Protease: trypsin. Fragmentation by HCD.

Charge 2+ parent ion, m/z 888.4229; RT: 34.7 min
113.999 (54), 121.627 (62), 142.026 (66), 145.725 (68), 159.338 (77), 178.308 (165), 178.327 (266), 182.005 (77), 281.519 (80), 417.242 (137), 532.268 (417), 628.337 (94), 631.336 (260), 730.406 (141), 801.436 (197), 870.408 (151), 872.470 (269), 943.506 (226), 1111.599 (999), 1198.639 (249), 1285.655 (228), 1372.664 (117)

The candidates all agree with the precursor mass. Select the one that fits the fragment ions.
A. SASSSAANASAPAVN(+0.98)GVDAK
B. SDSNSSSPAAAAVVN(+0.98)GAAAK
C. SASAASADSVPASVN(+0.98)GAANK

B
Matching b and y ions: 1 for A, 10 for B and 0 for C.

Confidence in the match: 99%
Labelled peaks: y5 at 417.24, y6 +N(+0.98) at 532.27, y7 +V at 631.34, y8 +V at 730.41, y9 +A at 801.44, y10 +A at 872.47, y11 +A at 943.51, y13 +PA at 1111.60, y14 +S at 1198.64, y15 +S at 1285.66